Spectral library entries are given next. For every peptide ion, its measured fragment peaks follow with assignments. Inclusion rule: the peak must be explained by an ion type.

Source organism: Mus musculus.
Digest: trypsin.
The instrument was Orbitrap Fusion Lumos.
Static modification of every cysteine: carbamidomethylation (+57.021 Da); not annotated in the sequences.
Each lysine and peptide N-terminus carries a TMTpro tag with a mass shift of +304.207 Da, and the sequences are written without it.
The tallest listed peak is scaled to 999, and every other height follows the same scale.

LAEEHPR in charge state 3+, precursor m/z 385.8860
110.071  999 <immonium H>
112.087  56 <immonium R-NH3>
158.092  181 <y1-NH3>
175.119  585 <y1>
205.119  50 <y3++>
235.119  77 <int. HP>
249.098  96 <int. EH-H2O>
254.161  51 <y2-H2O>
255.145  292 <y2-NH3>
267.108  95 <int. EH>
272.171  703 <y2>
305.214  598 <tag ion>
378.140  55 <int. EEH-H2O>
390.303  242 <a1>
392.204  42 <y3-NH3>
396.151  41 <int. EEH>
409.230  191 <y3>
418.298  628 <b1>
461.340  32 <a2>
467.188  43 <int. AEEH>
489.335  300 <b2>
520.262  53 <y4-H2O>
538.273  143 <y4>
590.382  60 <a3>
618.377  141 <b3>
649.304  59 <y5-H2O>
667.315  82 <y5>
738.352  158 <y6>
Match probability: 0.99

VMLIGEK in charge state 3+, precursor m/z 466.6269
143.119  71 <int. IG-CO>
159.076  37 <int. GE-CO>
171.113  49 <int. IG>
187.071  26 <int. GE>
305.214  171 <tag ion>
376.288  91 <a1>
404.283  420 <b1>
451.320  999 <y1>
507.330  49 <a2>
535.323  705 <b2>
562.352  48 <y2-H2O>
580.362  64 <y2>
620.412  92 <a3>
637.383  303 <y3>
648.407  398 <b3>
Match probability: 0.98

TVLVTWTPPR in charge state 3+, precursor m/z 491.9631
158.092  78 <y1-NH3>
159.091  401 <immonium W>
175.119  356 <y1>
255.145  92 <y2-NH3>
272.171  112 <y2>
305.214  263 <tag ion>
352.198  262 <y3-NH3>
369.224  516 <y3>
406.262  442 <b1>
477.335  108 <a2>
487.320  105 <b2-H2O>
505.330  986 <b2>
590.419  122 <a3>
618.414  999 <b3>
656.351  380 <y5>
717.482  266 <b4>
757.398  455 <y6>
800.519  125 <b5-H2O>
818.529  86 <b5>
856.466  104 <y7>
Match probability: 0.99

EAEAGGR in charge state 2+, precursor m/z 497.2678
112.087  214 <immonium R-NH3>
157.108  98 <y1-H2O>
158.092  529 <y1-NH3>
175.119  999 <y1>
215.114  217 <y2-NH3>
232.140  98 <y2>
272.135  232 <y3-NH3>
289.161  110 <y3>
305.214  274 <tag ion>
343.172  173 <y4-NH3>
360.199  971 <y4>
406.262  88 <a1>
434.257  313 <b1>
489.241  87 <y5>
505.294  217 <b2>
543.251  56 <y6-NH3>
560.278  811 <y6>
606.341  105 <a3>
634.336  569 <b3>
677.377  55 <a4>
705.373  180 <b4>
762.396  126 <b5>
Match probability: 0.99

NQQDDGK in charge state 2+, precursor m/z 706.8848
305.214  663 <tag ion>
391.262  159 <a1>
419.257  587 <b1>
451.320  288 <y1>
508.341  999 <y2>
519.321  176 <a2>
547.316  194 <b2>
623.369  270 <y3>
675.375  241 <b3>
698.370  129 <precursor-NH3++>
738.396  135 <y4>
790.403  350 <b4>
849.430  75 <y5-NH3>
866.453  98 <y5>
888.405  119 <b5-NH3>
905.430  645 <b5>
962.451  106 <b6>
977.487  111 <y6-NH3>
994.516  77 <y6>
Match probability: 0.99

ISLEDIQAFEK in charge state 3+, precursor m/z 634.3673
120.081  131 <immonium F>
172.108  20 <int. QA-CO>
200.103  22 <int. QA>
201.123  68 <int. SL>
227.066  28 <int. ED-H2O>
229.118  19 <int. DI>
242.150  25 <int. IQ>
243.134  13 <int. LE>
245.077  43 <int. ED>
249.123  21 <int. FE-CO>
277.118  17 <int. FE>
305.214  73 <tag ion>
358.161  24 <int. LED>
390.304  36 <a1>
418.299  172 <b1>
445.193  14 <int. SLED>
451.320  376 <y1>
454.762  22 <y5-H2O++>
487.320  48 <b2-H2O>
505.331  160 <b2>
562.352  57 <y2-H2O>
580.363  263 <y2>
590.418  17 <a3>
600.404  30 <b3-H2O>
618.415  185 <b3>
719.462  13 <a4>
727.431  230 <y3>
747.457  158 <b4>
798.468  154 <y4>
844.473  32 <b5-H2O>
862.484  999 <b5>
909.500  28 <y5-NH3>
926.525  27 <y5>
947.573  22 <a6>
975.567  153 <b6>
1103.626  27 <b7>
Match probability: 0.99